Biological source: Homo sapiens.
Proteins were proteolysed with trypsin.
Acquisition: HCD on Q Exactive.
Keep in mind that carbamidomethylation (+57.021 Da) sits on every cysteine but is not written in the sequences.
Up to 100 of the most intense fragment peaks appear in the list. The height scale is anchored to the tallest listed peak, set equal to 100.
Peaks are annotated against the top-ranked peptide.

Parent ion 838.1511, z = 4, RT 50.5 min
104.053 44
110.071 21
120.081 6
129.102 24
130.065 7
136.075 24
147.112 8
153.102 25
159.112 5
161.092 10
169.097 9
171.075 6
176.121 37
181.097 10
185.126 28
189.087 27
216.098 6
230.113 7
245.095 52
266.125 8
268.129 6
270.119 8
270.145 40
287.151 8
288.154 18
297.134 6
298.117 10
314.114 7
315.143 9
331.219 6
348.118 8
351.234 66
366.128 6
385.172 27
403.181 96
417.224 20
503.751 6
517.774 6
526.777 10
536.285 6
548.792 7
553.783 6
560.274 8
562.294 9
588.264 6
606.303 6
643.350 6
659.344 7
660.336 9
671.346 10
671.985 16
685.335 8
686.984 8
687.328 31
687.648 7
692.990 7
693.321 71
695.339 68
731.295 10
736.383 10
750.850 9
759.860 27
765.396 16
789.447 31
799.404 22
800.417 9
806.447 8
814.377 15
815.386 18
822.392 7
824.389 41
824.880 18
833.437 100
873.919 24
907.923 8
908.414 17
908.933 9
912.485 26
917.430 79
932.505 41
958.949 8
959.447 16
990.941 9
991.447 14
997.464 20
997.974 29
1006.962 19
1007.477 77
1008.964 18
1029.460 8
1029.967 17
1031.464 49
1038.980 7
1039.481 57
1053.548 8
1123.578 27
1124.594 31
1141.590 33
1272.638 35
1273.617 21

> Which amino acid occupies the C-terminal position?
The residue is arginine (R).

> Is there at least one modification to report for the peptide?
Yes, oxidation on M14, a heavy SILAC label on R29 and a heavy SILAC label on R30.

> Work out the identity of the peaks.
185.126: y1
351.234: y2
176.121: y2^2
553.783: y9^2
695.339: y12^2
759.860: y13^2
824.389: y14^2
873.919: y15^2
917.430: y16^2
990.941: y17^2
1039.481: y18^2
693.321: y18^3
189.087: b2
288.154: b3
671.346: b6
799.404: b7
912.485: b8
1141.590: b11
1272.638: b12
750.850: y13-H2O^2
815.386: y14-H2O^2
908.414: y16-H2O^2
958.949: y17-CH4SO^2
1007.477: y18-CH4SO^2
171.075: b2-H2O
270.145: b3-H2O
526.777: b10-H2O^2
1123.578: b11-H2O
562.294: b11-H2O^2
907.923: b17-NH3^2
161.092: a2
643.350: a6
230.113: internal-GTA
245.095: internal-PM(ox)
266.125: internal-HQ
104.053: imm. M
110.071: imm. H
120.081: imm. F
959.447: y17-CH4SO^2 iso1
991.447: y17^2 iso1

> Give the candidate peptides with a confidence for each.
TSVVFHQLGTAMPM(ox)SVEEGPECQGPVVDR(+10)R(+10) - fairly high; or TSVVFHQLGTAM(ox)PMSVEEGPECQGPVVDR(+10)R(+10) - very low